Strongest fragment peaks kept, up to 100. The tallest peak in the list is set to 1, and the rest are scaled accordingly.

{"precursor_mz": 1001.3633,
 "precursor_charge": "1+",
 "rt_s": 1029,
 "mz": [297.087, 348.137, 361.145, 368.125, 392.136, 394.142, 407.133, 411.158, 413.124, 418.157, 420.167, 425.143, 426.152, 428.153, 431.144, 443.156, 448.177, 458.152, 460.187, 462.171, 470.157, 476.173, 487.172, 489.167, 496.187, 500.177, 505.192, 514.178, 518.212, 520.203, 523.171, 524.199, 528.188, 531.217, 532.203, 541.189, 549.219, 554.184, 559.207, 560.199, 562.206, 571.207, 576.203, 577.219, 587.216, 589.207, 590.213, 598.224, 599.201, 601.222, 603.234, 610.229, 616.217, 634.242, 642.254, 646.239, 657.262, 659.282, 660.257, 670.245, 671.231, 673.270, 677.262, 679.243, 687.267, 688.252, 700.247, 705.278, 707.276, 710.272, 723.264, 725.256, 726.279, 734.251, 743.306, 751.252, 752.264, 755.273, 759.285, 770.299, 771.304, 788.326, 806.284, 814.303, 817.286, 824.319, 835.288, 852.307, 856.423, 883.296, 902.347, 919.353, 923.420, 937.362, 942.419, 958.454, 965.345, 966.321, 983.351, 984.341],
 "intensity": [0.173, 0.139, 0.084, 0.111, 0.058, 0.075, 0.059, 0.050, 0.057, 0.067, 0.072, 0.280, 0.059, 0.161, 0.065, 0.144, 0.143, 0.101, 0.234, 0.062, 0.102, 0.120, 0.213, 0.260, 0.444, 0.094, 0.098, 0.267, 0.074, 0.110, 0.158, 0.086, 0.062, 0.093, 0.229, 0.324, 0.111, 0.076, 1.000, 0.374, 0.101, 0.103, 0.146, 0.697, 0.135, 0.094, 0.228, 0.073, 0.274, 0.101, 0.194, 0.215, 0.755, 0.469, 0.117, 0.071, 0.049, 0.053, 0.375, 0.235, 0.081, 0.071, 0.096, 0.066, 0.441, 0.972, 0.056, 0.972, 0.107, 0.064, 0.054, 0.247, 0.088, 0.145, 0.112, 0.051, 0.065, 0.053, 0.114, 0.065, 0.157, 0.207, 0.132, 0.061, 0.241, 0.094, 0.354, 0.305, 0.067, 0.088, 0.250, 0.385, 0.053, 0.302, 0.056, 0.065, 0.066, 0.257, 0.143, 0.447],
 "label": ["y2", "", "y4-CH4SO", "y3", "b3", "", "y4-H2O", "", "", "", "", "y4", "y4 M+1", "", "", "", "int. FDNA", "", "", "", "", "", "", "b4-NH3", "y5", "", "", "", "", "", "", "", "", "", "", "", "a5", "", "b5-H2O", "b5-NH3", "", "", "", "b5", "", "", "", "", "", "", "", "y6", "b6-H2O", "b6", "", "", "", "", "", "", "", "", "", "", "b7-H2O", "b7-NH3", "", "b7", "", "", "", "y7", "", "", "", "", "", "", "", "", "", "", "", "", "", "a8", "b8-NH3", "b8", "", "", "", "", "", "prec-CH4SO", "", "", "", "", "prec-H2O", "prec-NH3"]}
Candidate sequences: {"EFDNAGAM[Oxidation]M": "more likely than not", "EFDNAGAMM[Oxidation]": "less likely"}
Precursor neutral mass: 1000.356 Da

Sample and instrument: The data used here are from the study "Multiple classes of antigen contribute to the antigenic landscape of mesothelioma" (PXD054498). Species sampled: Homo sapiens. Conditions of this sample: material: pleural effusion cells; clinical group: epithelioid malignant pleural mesothelioma; extract: HLA class I peptides (W6/32 immunoprecipitation). Prep note: protease digestion skipped. MS/MS acquired on Bruker Daltonics timsTOF series.